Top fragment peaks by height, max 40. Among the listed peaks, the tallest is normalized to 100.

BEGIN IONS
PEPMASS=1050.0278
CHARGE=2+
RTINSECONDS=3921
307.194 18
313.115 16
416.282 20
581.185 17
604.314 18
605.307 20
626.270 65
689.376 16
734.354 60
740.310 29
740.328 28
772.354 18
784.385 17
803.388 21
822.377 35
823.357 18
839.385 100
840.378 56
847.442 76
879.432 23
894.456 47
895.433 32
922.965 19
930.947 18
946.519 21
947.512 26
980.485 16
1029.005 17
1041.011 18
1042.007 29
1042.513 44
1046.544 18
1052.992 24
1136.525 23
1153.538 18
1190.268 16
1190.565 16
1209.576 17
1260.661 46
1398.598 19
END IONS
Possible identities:
- (+26.02)-VENQENVSNLVIEDTELK [35%]
What each peak is:
ion	m/z
b7	839.39
y7	847.44
b5	626.27
y6	734.35
y11	1260.66
b7-NH3	822.38
b6	740.33
b10-NH3	1136.53
y8	946.52
y5	605.31
y16^2+	922.97
b10	1153.54
precursor-H2O^2+	1041.01

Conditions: Species of origin: Homo sapiens. Sample conditions: material: esophagogastric junction tissue. enzyme=trypsin. MS instrument: autoflex.